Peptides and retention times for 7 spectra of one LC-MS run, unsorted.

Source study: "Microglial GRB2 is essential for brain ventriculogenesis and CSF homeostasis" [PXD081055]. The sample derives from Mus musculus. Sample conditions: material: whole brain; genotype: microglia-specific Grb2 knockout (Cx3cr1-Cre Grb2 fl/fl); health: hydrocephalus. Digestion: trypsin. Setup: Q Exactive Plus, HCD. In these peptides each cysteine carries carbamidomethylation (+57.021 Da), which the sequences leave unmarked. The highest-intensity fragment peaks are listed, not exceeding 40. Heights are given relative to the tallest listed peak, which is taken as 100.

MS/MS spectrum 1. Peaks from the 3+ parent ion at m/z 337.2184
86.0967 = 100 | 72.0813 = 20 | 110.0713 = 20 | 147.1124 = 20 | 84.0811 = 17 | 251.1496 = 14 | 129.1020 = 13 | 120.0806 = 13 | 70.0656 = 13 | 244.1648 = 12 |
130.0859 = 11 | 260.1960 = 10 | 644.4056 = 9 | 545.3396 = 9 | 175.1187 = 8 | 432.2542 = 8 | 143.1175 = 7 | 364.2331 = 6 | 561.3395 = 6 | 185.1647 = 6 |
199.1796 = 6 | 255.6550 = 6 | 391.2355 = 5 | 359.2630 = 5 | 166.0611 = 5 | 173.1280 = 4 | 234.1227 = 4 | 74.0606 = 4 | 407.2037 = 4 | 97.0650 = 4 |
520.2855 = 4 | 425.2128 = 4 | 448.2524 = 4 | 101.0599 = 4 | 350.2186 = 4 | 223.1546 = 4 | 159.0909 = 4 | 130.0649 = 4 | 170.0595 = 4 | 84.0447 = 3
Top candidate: SLHSILVIK
Estimated confidence: near certain
Fragment ions: 86.10 [imm L/I], 72.08 [imm V], 110.07 [imm H], 147.11 [y(1)+], 84.08 [imm K-NH3], 251.15 [int. LH], 129.10 [y(1)-H2O+], 130.09 [y(1)-NH3+], 260.20 [y(2)+], 359.26 [y(3)+], 173.13 [a(2)+], 74.06 [y(1)++], 407.20 [b(4)-H2O+], 520.29 [b(5)-H2O+], 425.21 [b(4)+], 223.15 [int. LH-CO]
Recorded at 78.3 min

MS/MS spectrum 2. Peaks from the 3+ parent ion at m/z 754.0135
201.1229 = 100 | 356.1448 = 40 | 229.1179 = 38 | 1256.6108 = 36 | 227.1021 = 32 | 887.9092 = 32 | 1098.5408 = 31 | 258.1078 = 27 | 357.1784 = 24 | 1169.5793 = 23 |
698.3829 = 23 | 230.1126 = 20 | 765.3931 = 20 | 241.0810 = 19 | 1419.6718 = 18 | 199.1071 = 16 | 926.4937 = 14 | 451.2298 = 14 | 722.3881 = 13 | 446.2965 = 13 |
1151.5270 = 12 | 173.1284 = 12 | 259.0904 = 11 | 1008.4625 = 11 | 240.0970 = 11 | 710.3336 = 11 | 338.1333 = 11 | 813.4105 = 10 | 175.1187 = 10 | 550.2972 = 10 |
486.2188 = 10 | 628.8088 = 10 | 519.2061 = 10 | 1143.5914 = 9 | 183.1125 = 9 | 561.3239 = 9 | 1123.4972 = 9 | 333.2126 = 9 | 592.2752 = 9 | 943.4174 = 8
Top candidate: DLQEPEEYSAGDLDHDLSVK
Estimated confidence: near certain
Fragment ions: 201.12 [a(2)+], 356.14 [int. EPE], 229.12 [b(2)+], 1256.61 [y(12)+], 227.10 [int. EP], 887.91 [y(16)++], 1098.54 [y(10)+], 258.11 [int. QE], 357.18 [b(3)+], 1169.58 [y(11)+], 698.38 [y(6)+], 230.11 [int. QE-CO], 241.08 [int. EE-H2O], 1419.67 [y(13)+], 199.11 [int. EP-CO], 926.49 [y(8)+], 446.30 [y(4)+], 259.09 [int. EE], 240.10 [int. QE-H2O], 710.33 [y(13)++], 338.13 [int. EPE-H2O], 813.41 [y(7)+], 486.22 [b(4)+], 628.81 [y(12)++], 519.21 [int. PEEY], 561.32 [y(5)+], 333.21 [y(3)+], 943.42 [y(17)-H2O++]
Recorded at 93.4 min

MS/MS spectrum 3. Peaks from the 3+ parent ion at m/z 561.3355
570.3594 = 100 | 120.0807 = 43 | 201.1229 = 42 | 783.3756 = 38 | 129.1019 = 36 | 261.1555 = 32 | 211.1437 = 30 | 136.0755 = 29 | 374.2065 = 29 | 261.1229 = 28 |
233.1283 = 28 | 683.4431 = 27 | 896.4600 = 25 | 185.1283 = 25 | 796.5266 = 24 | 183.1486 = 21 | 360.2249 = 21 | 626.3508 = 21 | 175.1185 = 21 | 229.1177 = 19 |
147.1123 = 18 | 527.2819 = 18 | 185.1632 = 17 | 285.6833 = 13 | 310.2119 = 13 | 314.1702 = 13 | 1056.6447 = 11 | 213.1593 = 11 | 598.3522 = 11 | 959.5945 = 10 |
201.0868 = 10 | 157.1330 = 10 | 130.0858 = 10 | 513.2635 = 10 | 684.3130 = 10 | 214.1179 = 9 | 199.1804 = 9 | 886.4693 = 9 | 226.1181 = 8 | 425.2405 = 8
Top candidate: IAEVGGVPYLLPLVNK
Estimated confidence: near certain
Fragment ions: 570.36 [y(5)+], 201.12 [int. EV-CO], 129.10 [y(1)-H2O+], 261.16 [y(2)+], 211.14 [int. LP], 136.08 [imm Y], 374.21 [int. PYL], 261.12 [int. PY], 233.13 [int. PY-CO], 683.44 [y(6)+], 185.13 [b(2)+], 796.53 [y(7)+], 183.15 [int. LP-CO], 360.22 [y(3)+], 626.35 [b(7)+], 229.12 [int. EV], 147.11 [y(1)+], 527.28 [b(6)+], 185.16 [int. LV-CO], 285.68 [y(5)++], 310.21 [int. PLV], 314.17 [b(3)+], 1056.64 [y(9)+], 213.16 [int. LV], 598.35 [y(11)-NH3++], 959.59 [y(8)+], 201.09 [int. AE], 157.13 [a(2)+], 130.09 [y(1)-NH3+], 214.12 [int. VN], 886.47 [b(9)+]
Recorded at 146.5 min

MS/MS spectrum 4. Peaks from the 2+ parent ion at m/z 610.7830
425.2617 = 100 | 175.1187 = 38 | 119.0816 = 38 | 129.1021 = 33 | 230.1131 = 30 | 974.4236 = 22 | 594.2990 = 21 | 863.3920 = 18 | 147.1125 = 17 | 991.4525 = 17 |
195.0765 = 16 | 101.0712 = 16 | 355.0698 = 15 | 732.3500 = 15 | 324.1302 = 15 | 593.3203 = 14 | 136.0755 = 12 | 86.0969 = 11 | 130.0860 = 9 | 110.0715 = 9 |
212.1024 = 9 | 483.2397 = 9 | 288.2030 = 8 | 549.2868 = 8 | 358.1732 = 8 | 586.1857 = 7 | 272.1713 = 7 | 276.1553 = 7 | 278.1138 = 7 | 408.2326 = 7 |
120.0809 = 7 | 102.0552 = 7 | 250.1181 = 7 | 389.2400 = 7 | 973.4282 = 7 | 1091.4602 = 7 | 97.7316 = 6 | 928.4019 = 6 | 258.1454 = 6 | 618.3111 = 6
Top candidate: TQQMNNDLEK
Estimated confidence: near certain
Fragment ions: 129.10 [y(1)-H2O+], 230.11 [b(2)+], 974.42 [y(8)-NH3+], 863.39 [y(7)+], 147.11 [y(1)+], 991.45 [y(8)+], 101.07 [imm Q], 732.35 [y(6)+], 86.10 [imm L/I], 130.09 [y(1)-NH3+], 212.10 [b(2)-H2O+], 358.17 [b(3)+], 276.16 [y(2)+], 102.06 [imm E], 389.24 [y(3)+], 258.15 [y(2)-H2O+], 618.31 [y(5)+]
Recorded at 25.6 min

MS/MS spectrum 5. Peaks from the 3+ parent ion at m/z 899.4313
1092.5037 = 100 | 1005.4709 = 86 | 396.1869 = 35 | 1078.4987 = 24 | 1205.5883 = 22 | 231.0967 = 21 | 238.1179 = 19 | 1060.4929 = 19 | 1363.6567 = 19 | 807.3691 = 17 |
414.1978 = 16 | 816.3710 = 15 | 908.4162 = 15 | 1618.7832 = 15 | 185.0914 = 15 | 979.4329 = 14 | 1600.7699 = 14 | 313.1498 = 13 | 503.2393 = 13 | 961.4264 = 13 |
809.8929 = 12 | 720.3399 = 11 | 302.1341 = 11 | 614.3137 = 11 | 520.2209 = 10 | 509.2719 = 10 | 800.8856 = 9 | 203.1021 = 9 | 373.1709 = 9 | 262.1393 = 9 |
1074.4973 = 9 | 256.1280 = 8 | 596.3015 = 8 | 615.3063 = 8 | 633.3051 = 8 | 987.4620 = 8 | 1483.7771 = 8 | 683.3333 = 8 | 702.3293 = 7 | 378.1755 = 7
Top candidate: TEATQGLDYVPSAGTISPTSSLEEDK
Estimated confidence: near certain
Fragment ions: 1092.50 [y(10)+], 1005.47 [y(9)+], 1078.50 [b(10)+], 1205.59 [y(11)+], 231.10 [b(2)+], 238.12 [int. PSA-H2O], 1060.49 [b(10)-H2O+], 1363.66 [y(13)+], 807.37 [y(7)+], 414.20 [int. QGLD], 816.37 [b(8)+], 908.42 [y(8)+], 1618.78 [y(16)+], 185.09 [int. PS], 979.43 [b(9)+], 1600.77 [y(16)-H2O+], 313.15 [int. PSAG], 503.24 [y(9)++], 961.43 [b(9)-H2O+], 809.89 [y(16)++], 720.34 [y(6)+], 302.13 [b(3)+], 520.22 [y(4)+], 800.89 [y(16)-H2O++], 203.10 [a(2)+], 373.17 [y(3)-H2O+], 262.14 [y(2)+], 1074.50 [y(10)-H2O+], 256.13 [int. PSA], 633.31 [y(5)+], 987.46 [y(9)-H2O+], 683.33 [b(7)-H2O+], 702.33 [y(6)-H2O+]
Recorded at 104.2 min

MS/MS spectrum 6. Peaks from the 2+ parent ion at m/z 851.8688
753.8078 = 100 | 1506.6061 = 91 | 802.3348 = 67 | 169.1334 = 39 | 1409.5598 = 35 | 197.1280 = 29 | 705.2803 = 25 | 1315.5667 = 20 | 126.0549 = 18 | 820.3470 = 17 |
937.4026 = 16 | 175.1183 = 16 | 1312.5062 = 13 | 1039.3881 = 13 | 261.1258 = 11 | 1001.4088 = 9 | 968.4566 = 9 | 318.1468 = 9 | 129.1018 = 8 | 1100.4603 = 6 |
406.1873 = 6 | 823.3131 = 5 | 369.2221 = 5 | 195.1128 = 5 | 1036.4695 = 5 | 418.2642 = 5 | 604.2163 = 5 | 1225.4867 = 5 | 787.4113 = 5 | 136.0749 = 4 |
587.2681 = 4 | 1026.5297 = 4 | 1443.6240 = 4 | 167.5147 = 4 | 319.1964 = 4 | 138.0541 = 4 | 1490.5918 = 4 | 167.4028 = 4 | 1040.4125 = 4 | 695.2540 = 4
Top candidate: VPPPSWSEQCECAR
Estimated confidence: near certain
Fragment ions: 753.81 [y(12)++], 1506.61 [y(12)+], 802.33 [y(13)++], 169.13 [a(2)+], 1409.56 [y(11)+], 197.13 [b(2)+], 705.28 [y(11)++], 175.12 [y(1)+], 1312.51 [y(10)+], 1039.39 [y(8)+], 406.19 [y(3)+], 823.31 [y(6)+], 195.11 [int. PP], 1225.49 [y(9)+], 695.25 [y(5)+]
Recorded at 52.8 min

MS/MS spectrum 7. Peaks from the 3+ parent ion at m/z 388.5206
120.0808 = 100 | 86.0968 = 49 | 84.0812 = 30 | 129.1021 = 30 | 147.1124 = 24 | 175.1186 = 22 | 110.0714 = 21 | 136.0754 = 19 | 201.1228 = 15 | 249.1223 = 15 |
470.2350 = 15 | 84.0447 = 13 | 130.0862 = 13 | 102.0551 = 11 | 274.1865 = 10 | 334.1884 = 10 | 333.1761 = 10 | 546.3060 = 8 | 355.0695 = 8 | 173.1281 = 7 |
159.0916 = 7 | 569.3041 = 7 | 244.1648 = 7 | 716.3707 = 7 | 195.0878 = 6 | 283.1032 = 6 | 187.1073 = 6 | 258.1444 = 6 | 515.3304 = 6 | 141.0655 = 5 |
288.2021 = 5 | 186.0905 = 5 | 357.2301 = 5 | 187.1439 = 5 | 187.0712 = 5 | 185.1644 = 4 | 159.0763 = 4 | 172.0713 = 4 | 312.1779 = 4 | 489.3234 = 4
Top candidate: FEGNFVHGEK
Estimated confidence: near certain
Fragment ions: 120.08 [imm F], 84.08 [imm K-NH3], 129.10 [y(1)-H2O+], 147.11 [y(1)+], 110.07 [imm H], 249.12 [a(2)+], 470.24 [y(4)+], 84.04 [imm E-H2O], 130.09 [y(1)-NH3+], 102.06 [imm E], 333.18 [y(3)+], 569.30 [y(5)+], 716.37 [y(6)+], 195.09 [int. HG], 258.14 [y(2)-H2O+], 187.07 [int. EG], 159.08 [int. EG-CO], 172.07 [int. GN]
Recorded at 39.8 min